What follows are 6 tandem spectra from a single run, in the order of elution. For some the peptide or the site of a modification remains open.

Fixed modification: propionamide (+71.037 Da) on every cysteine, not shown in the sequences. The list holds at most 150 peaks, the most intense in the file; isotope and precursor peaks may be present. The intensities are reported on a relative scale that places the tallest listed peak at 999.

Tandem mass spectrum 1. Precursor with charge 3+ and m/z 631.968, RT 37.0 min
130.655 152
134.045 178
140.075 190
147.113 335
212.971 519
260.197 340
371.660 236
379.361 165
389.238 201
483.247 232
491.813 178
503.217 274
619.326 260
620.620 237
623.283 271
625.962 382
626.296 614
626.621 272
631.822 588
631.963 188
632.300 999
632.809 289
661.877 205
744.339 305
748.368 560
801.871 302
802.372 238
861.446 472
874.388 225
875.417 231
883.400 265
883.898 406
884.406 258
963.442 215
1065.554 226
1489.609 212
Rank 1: KYDTD[-18.0106]HSGFIETEELK
Reliability: 0.45
Not ruled out: KYDT[-18.0106]DHSGFIETEELK (0.25); KYD[-18.0106]TDHSGFIETEELK (0.15); none of these (0.15)
The site of the modification is ambiguous.
Protein match: Calbindin (CALB1, P04467)
Taxon: Bos taurus
Neutral mass: 1892.882 Da
Identified fragments (best match):
147.113,y1
260.197,y2
371.660,b6 2+
389.238,y3
619.326,y5
625.962,precursor-H2O 3+
626.296,precursor-NH3 3+
631.963,precursor 3+
744.339,b13-H2O 2+
748.368,y6
801.871,y14 2+
802.372,y14 2+ isotope
861.446,y7
874.388,b15 2+
883.400,y15 2+
883.898,y15 2+ isotope
884.406,y15 2+ 2nd isotope
1065.554,y9

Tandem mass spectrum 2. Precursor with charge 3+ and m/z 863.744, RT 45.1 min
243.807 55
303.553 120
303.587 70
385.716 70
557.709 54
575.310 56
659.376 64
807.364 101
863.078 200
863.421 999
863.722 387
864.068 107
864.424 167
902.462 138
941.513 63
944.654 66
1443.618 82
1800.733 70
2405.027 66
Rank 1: SCSQEERIEFYELDQKENIR as its M+2 isotope
Reliability: 0.60
Not ruled out: none of these (0.40)
Neutral mass: 2588.210 Da (M+2 peak)
Identified fragments:
385.716,y6-NH3 2+
659.376,y5
863.078,precursor 3+
902.462,y7
1443.618,b11

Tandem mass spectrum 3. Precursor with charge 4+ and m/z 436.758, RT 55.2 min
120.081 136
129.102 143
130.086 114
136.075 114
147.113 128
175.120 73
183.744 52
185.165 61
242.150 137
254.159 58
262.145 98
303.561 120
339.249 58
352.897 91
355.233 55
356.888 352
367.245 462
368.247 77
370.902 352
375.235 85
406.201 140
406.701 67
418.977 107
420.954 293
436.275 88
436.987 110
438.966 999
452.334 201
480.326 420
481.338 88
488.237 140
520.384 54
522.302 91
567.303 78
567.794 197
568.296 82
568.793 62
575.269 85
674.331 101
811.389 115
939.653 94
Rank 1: RPLILQLVHVAP[+15.9949]EDK
Reliability: 0.25
Not ruled out: RPLILQLVH[+15.9949]VAPEDK (0.20); none of these (0.55)
The site of the modification is ambiguous.
Neutral mass: 1743.003 Da
Identified fragments (best match):
129.102,y1-H2O
130.086,y1-NH3
147.113,y1
175.120,b3-H2O 2+
254.159,b2
262.145,y2
339.249,a3
355.233,int. ILQ
367.245,b3
368.247,b3 isotope
406.201,y7 2+
406.701,y7 2+ isotope
452.334,a4
480.326,b4
567.303,y10-H2O 2+
567.794,y10-NH3 2+
568.296,y10-NH3 2+ isotope
568.793,y10-NH3 2+ 2nd isotope
575.269,y5
674.331,y6
811.389,y7

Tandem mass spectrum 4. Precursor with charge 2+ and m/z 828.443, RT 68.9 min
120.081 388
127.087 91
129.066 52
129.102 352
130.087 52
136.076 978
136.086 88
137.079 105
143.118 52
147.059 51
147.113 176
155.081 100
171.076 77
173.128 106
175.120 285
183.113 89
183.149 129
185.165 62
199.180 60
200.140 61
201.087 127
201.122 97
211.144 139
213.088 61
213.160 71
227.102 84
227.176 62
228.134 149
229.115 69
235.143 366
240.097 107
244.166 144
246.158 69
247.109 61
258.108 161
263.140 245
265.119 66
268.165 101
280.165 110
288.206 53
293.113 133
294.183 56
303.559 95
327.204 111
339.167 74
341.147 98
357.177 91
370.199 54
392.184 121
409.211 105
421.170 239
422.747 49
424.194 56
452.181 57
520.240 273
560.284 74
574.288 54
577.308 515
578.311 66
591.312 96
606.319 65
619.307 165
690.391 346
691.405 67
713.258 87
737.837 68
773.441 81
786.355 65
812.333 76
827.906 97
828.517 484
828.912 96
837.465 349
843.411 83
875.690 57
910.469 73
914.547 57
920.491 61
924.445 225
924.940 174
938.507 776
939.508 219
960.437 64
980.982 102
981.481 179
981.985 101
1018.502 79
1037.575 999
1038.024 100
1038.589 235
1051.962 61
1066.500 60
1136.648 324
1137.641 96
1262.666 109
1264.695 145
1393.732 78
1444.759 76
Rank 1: VYEQVVTFLPAYAR
Reliability: 0.99
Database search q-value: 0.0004
Protein match: long-chain-fatty-acid--CoA ligase (SLC27A6, A0AAA9SII8)
Taxon: Bos taurus
Neutral mass: 1654.871 Da
Identified fragments:
120.081,imm. F
136.076,imm. Y
137.079,imm. Y isotope
173.128,int. VT-CO
175.120,y1
183.113,int. VT-H2O
183.149,int. LP-CO
200.140,int. QV-CO
201.122,int. VT
211.144,int. LP
228.134,int. QV
235.143,a2
240.097,int. EQ-H2O
246.158,y2
258.108,int. EQ
263.140,b2
265.119,int. YE-CO
293.113,int. YE
327.204,int. QVV
339.167,int. EQV-H2O
357.177,int. EQV
392.184,b3
409.211,y3
421.170,int. YEQ
520.240,b4
560.284,y5-NH3
577.308,y5
578.311,y5 isotope
591.312,a5
619.307,b5
690.391,y6
837.465,y7
920.491,y8-H2O
938.507,y8
939.508,y8 isotope
1037.575,y9
1136.648,y10
1137.641,y10 isotope
1264.695,y11
1393.732,y12

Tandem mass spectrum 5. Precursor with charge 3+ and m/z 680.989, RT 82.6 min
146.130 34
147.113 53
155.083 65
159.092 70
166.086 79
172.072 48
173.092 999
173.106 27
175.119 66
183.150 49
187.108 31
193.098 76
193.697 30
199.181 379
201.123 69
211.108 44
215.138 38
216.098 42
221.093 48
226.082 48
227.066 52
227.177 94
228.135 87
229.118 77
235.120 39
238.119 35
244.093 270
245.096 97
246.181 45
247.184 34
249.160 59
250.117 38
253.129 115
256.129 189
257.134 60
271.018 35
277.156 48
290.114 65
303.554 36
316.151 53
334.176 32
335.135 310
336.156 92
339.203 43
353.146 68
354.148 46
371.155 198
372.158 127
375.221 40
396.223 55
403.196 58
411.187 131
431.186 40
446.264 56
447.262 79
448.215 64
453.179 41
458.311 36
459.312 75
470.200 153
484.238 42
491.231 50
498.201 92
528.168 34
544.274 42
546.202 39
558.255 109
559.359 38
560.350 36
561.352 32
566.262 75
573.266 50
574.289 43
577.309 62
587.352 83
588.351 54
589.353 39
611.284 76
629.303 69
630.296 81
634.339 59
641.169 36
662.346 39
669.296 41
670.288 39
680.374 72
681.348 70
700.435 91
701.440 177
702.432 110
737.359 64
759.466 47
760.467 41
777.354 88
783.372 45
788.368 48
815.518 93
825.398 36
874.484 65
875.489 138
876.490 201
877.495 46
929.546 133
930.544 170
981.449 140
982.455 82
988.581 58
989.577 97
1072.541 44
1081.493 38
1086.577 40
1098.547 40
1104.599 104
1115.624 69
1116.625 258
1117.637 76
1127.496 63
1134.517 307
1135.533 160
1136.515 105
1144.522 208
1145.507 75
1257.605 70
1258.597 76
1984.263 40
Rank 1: GPIQSM[+15.9949]FFGYLLYGNYPG as its M+1 isotope
Reliability: 0.99
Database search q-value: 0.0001
Neutral mass: 2039.945 Da (M+1 peak)
Identified fragments:
155.083,b2
173.092,y2
334.176,int. GYL
335.135,int. YGN
336.156,y3
339.203,int. PIQ
396.223,b4
447.262,int. GYLL
498.201,int. YGNY
629.303,y16 3+
630.296,b6
670.288,y6
777.354,b7
783.372,y7
981.449,b9
982.455,b9 isotope
1127.496,b10-NH3
1144.522,b10
1257.605,b11
1258.597,b11 isotope

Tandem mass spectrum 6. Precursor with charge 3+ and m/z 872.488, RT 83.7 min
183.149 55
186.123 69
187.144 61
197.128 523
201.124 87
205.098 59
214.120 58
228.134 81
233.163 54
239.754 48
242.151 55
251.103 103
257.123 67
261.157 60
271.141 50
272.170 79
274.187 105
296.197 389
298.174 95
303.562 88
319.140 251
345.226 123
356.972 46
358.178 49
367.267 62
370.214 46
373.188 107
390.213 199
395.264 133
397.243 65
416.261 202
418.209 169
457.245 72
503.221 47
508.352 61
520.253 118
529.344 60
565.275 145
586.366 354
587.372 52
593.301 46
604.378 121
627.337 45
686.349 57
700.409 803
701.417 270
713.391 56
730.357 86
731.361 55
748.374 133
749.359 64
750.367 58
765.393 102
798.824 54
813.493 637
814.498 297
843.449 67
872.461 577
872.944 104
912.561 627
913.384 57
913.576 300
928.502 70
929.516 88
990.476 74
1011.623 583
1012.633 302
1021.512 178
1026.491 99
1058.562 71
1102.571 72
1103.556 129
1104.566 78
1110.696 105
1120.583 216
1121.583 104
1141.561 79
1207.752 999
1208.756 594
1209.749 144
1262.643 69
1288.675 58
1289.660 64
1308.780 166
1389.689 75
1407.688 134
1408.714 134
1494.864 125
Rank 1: FGNVFSLQQVWTPVVVLNGLAAVR as its M+1 isotope
Reliability: 0.99
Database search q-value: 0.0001
Neutral mass: 2614.442 Da (M+1 peak)
Identified fragments:
186.123,int. NV-CO
197.128,int. PV
201.124,int. SL
205.098,b2
214.120,int. NV
228.134,int. QV
242.151,int. LQ
257.123,int. QQ
271.141,int. GNV
274.187,y2
296.197,int. PVV
298.174,int. TPV
319.140,b3
345.226,y3
390.213,a4
395.264,int. PVVV
397.243,int. TPVV
416.261,y4
418.209,b4
508.352,int. PVVVL
529.344,y5
565.275,b5
586.366,y6
587.372,y6 isotope
604.378,y12 2+
700.409,y7
701.417,y7 isotope
748.374,b7-NH3
765.393,b7
813.493,y8
814.498,y8 isotope
912.561,y9
1011.623,y10
1012.633,y10 isotope
1021.512,b9
1102.571,b10-H2O
1103.556,b10-NH3
1104.566,b10-NH3 isotope
1110.696,y11
1120.583,b10
1121.583,b10 isotope
1207.752,y12
1208.756,y12 isotope
1209.749,y12 2nd isotope
1389.689,b12-H2O
1407.688,b12
1494.864,y14

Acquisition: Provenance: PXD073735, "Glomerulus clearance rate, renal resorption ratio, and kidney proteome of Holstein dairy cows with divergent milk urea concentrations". Sampled organism(s): Bos taurus. Sample details: strain: German Holstein; material: kidney cortex and medulla; medium: total mixed ration, 15% crude protein. Protein cleavage by trypsin. Acquired on Q Exactive HF.